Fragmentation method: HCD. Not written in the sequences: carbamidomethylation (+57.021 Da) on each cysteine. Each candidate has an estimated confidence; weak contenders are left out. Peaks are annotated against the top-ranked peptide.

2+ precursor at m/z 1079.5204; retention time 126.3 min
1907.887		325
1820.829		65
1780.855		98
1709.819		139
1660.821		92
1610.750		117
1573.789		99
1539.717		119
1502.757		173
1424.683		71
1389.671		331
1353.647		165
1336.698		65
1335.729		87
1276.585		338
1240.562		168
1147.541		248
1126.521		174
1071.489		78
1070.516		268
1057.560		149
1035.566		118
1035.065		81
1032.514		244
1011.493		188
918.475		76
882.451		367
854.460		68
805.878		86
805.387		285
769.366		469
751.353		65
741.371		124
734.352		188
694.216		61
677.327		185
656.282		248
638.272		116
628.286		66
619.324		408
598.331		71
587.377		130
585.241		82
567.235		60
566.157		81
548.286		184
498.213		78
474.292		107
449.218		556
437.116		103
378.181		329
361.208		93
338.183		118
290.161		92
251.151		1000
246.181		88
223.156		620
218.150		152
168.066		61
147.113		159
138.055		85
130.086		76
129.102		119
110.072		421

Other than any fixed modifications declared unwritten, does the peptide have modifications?
Reportable modification: yes; deamidation on Q9.

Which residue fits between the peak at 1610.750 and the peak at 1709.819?
Observed 99.069, residue mass 99.068, matched to valine (V).

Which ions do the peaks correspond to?
147.11: y(1)
218.15: y(2)
378.18: y(3)
449.22: y(4)
548.29: y(5)
619.32: y(6)
734.35: y(7)
805.39: y(8)
918.48: y(9)
1032.51: y(10)
1147.54: y(11)
1276.59: y(12)
1389.67: y(13)
1502.76: y(14)
1573.79: y(15)
1660.82: y(16)
1907.89: y(18)
251.15: b(2)
338.18: b(3)
498.21: b(4)
585.24: b(5)
656.28: b(6)
769.37: b(7)
882.45: b(8)
1011.49: b(9)
1126.52: b(10)
1240.56: b(11)
1353.65: b(12)
677.33: b(12)²⁺
1424.68: b(13)
1539.72: b(14)
1610.75: b(15)
805.88: b(15)²⁺
1709.82: b(16)
1780.86: b(17)
129.10: y(1)-H2O
130.09: y(1)-NH3
567.24: b(5)-H2O
638.27: b(6)-H2O
751.35: b(7)-H2O
223.16: a(2)
628.29: a(6)
741.37: a(7)
854.46: a(8)
1070.52: parent-H2O²⁺
110.07: imm. H

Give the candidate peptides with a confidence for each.
1) HLSCSALLQ(deam)DNIADAVACAK [almost certain, 99%]

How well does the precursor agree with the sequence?
The deviation from the calculated m/z of 1079.5170 is +3.2 ppm.

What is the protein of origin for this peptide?
Lysozyme C (LYZ, P61626), residues 96 to 115.